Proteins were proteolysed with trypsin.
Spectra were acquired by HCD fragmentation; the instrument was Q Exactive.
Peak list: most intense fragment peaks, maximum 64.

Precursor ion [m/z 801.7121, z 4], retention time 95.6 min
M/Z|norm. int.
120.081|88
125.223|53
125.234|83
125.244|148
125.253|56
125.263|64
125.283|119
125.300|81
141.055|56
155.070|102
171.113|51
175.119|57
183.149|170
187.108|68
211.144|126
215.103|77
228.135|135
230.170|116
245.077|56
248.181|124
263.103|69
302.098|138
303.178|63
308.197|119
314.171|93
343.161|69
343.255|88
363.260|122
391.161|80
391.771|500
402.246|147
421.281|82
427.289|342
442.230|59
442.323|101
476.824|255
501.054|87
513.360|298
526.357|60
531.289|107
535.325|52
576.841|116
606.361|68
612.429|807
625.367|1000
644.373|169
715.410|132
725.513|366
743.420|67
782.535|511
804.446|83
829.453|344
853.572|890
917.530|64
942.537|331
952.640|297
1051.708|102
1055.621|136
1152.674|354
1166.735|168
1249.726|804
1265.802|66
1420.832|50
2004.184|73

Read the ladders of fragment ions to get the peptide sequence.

Precursor: m/z 801.7121; charge: 4+; neutral mass: 3202.819 Da.

We read the y series from the C-terminus, starting from water plus a proton (19.018):
y1 175.119: +156.101 = R
y? 303.178: +128.059 = a gap (could be Q, or A + G, in either order)
y? 402.246: +99.068 = V
y? 531.289: +129.043 = E
y? 644.373: +113.084 = L/I
y? 715.410: +71.037 = A
y? 829.453: +114.043 = N
y? 942.537: +113.084 = L/I
y? 1055.621: +113.084 = L/I
y? 1152.674: +97.053 = P
y? 1249.726: +97.052 = P
Mass difference, last y ion to MH+: 1954.10 = a gap, left open

b fragments, read from the N-terminus, starting with one proton (1.007):
b1 343.255: +342.248 = L/I with the terminal +229.16
b2 442.323: +99.068 = V
b3 513.360: +71.037 = A
b4 612.429: +99.069 = V
b5 725.513: +113.084 = L/I
b6 782.535: +57.022 = G
b7 853.572: +71.037 = A
b8 952.640: +99.068 = V
b9 1051.708: +99.068 = V
b10 1166.735: +115.027 = D
b11 1265.802: +99.067 = V

The complement of y 1249.726 lies 689.31 from b 1265.802: a gap, left open

Result: (tmt)-LVAVLGAVVDV<gap 689.31>PPLLNALEV<gap 128.059>R, incomplete where a mass is shown. Each L may be isoleucine.

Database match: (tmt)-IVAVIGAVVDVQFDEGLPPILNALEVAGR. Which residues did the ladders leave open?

689.31 Da is QFDEGL, whose residues add up to 689.302.
128.059 Da is AG, whose residues add up to 128.059.
The peptide's calculated mass is 3202.817 Da.

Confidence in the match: firm, 99%
Peak assignments:
- y12++, 625.37
- b7+, 853.57
- b4+, 612.43
- y12+, 1249.73
- b6+, 782.54
- b5+, 725.51
- y11+, 1152.67
- y8+, 829.45
- y9+, 942.54
- b3+, 513.36
- b8+, 952.64
- int. LP-CO, 183.15
- y6+, 644.37
- b10+, 1166.74
- y4+, 402.25
- int. DEG, 302.10
- y10+, 1055.62
- int. VQ, 228.14
- y7+, 715.41
- int. LP, 211.14
- int. LPP, 308.20
- whole tag, 230.17
- y11++, 576.84
- y5+, 531.29
- b9+, 1051.71
- b2+, 442.32
- int. VVD, 314.17
- b1+, 343.26
- imm. F, 120.08
- int. LPPI, 421.28
- int. QFD, 391.16
- int. VD, 215.10
- int. FD, 263.10
- int. DVQ, 343.16
- int. PPILNA, 606.36
- int. VD-CO, 187.11
- b11+, 1265.80
- y3+, 303.18
- int. VDVQ, 442.23
- y1+, 175.12
- int. DE, 245.08
- int. PPILN, 535.33
- int. VA, 171.11